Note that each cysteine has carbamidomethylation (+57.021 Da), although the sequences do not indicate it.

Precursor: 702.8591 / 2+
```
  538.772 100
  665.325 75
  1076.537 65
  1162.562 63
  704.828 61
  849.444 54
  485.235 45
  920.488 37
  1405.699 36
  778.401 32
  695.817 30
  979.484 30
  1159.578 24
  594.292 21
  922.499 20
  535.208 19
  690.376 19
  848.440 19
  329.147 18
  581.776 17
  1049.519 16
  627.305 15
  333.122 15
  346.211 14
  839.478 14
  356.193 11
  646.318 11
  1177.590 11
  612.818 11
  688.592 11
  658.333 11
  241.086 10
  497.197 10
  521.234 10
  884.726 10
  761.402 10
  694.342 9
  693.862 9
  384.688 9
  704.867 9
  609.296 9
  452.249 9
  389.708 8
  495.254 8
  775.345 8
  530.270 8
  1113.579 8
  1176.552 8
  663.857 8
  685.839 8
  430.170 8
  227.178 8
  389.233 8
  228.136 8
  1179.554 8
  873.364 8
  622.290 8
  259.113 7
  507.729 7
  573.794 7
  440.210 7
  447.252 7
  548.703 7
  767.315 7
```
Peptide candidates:
#1 LNQEAAIAM(ox)TAGAK: secure, 99%
PTMs: oxidation on M9 | Calculated mass: 1403.7079 Da | Precursor error: -3.0 ppm | Explained intensity: 36% | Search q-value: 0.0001 | Taxon: Caulobacter vibrioides | Precursor neutral mass: 1403.704 Da | Order taken from the database: A11-K14
Interpreted peaks: 665.325 -> y7+, 849.444 -> y9+, 485.235 -> b4+, 920.488 -> y10+, 778.401 -> y8+, 1159.578 -> y12-H2O+, 594.292 -> y6+, 329.147 -> int QEA, 1049.519 -> y11+, 627.305 -> b6+, 346.211 -> y4+, 356.193 -> b3+, 646.318 -> y13++, 1177.590 -> y12+, 694.342 -> prec-NH3++, 693.862 -> prec-H2O++, 609.296 -> b6-H2O+, 389.708 -> y8++, 228.136 -> b2+, 447.252 -> y5+

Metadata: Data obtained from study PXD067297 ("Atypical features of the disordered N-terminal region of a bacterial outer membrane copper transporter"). Material from Caulobacter vibrioides NA1000 was analysed. Sample conditions: strain: NA1000; medium: PYE. The digesting enzyme was trypsin. Analysis was carried out on timsTOF Pro.